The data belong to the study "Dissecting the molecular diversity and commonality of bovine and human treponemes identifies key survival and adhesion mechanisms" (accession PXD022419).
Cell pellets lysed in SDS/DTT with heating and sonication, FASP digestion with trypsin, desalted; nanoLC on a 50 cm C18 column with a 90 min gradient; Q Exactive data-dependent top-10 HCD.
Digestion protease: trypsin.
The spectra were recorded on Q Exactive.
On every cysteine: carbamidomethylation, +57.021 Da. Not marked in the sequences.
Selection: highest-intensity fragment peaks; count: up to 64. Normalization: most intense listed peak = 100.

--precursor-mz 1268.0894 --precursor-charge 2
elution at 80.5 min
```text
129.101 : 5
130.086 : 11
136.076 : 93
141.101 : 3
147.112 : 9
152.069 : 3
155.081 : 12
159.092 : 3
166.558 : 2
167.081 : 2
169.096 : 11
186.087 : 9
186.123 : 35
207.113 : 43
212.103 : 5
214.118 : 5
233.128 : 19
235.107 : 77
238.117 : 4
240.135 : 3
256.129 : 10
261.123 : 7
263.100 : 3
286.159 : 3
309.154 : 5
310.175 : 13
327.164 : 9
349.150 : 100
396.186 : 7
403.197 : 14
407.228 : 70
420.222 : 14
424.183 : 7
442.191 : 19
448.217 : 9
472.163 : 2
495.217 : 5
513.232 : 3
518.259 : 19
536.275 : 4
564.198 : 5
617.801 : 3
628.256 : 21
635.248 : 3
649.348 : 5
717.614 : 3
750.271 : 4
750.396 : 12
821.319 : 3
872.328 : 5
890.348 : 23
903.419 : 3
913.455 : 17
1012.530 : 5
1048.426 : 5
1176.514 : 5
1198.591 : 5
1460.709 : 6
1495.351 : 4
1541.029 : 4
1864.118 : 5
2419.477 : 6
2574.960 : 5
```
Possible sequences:
  YANVPGTADADFDWVYTLEPYK: 0.99
Formula: C119H163N25O37; Monoisotopic mass: 2534.1642 Da; Bond coverage: 12 of 21; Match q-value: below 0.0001; Neutral mass: 2534.164 Da; Residues whose order the peaks leave open: Y1-A2, P5-D11, F12-W14
Peak identities: 129.101 y1-H2O, 130.086 y1-NH3, 136.076 imm Y, 147.112 y1, 155.081 internal-PG, 159.092 imm W, 186.087 internal-AN, 186.123 internal-NV-CO, 207.113 a2, 214.118 internal-NV, 233.128 internal-PY-CO, 235.107 b2, 238.117 internal-PGT-H2O, 256.129 internal-PGT, 261.123 internal-PY, 263.100 internal-DF, 310.175 y2, 327.164 internal-PGTA, 349.150 b3, 407.228 y3, 420.222 a4, 442.191 internal-PGTAD, 448.217 b4, 513.232 internal-PGTADA, 518.259 y4-H2O, 536.275 y4, 649.348 y5, 750.396 y6, 913.455 y7, 1012.530 y8, 1460.709 y11